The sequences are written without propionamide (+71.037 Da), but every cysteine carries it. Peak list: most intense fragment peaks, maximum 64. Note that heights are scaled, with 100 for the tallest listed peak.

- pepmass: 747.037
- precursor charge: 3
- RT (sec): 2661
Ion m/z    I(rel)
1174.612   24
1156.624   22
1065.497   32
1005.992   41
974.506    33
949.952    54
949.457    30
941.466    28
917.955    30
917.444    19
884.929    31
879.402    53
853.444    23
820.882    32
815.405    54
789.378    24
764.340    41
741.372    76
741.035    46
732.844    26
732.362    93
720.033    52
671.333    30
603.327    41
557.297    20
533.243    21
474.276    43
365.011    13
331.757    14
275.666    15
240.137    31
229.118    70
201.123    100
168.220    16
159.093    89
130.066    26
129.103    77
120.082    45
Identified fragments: 120.082 = immonium F, 159.093 = immonium W, 201.123 = a2, 229.118 = b2, 474.276 = y4, 533.243 = y8²⁺, 603.327 = y5, 732.362 = y6, 741.035 = precursor-H2O³⁺, 741.372 = precursor-H2O³⁺ iso1, 764.340 = y11²⁺, 815.405 = y7-CH4SO, 820.882 = y12²⁺, 879.402 = y7, 884.929 = y13²⁺, 949.457 = y14²⁺, 949.952 = y14²⁺ iso1, 1005.992 = y15²⁺, 1065.497 = y8, 1156.624 = b9-H2O, 1174.612 = b9
Rank 1: EVIEKIWEFWM[Oxidation]EEGKNR
Estimated probability: 99%
Modifications: oxidation on M11; Elemental formula: C102H151N25O30S; Explained intensity: 69%; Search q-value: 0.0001; Neutral mass: 2238.089 Da

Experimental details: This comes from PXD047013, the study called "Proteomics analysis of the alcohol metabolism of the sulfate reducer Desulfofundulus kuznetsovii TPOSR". Origin (species): Desulfofundulus sp. TPOSR. Digestion was done with trypsin. The instrument was Orbitrap Exploris 480, and the fragmentation method was HCD.